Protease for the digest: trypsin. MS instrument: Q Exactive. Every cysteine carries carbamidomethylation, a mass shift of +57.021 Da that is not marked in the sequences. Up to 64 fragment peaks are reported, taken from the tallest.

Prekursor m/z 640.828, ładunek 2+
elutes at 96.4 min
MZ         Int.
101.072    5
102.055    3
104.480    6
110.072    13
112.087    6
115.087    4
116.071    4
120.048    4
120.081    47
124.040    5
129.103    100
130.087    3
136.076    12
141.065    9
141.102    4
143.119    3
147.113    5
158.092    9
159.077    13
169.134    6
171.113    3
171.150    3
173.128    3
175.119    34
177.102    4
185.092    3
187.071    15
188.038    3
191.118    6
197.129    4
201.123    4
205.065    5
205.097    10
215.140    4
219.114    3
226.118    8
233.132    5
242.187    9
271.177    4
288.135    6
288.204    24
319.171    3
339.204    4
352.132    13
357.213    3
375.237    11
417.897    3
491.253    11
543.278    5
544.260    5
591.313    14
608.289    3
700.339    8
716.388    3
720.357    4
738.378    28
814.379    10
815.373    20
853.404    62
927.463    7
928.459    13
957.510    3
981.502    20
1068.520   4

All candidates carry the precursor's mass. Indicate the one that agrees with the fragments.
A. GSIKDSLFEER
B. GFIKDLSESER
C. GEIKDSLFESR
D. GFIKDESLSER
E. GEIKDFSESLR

Candidate E: GEIKDFSESLR. Matched b and y ions by option: 1 for A, 3 for B, 7 for C, 4 for D and 10 for E.

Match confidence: confident
Labelled peaks:
853.404	y7
120.081	immonium F
175.119	y1
738.378	y6
288.204	y2
981.502	y8
187.071	b2
591.313	y5
159.077	a2
491.253	y8^2
375.237	y3
242.187	int IK
158.092	y1-17
112.087	immonium R-17
543.278	b5
201.123	int SL
271.177	y2-17
357.213	int IKD
102.055	immonium E
173.128	int SL-28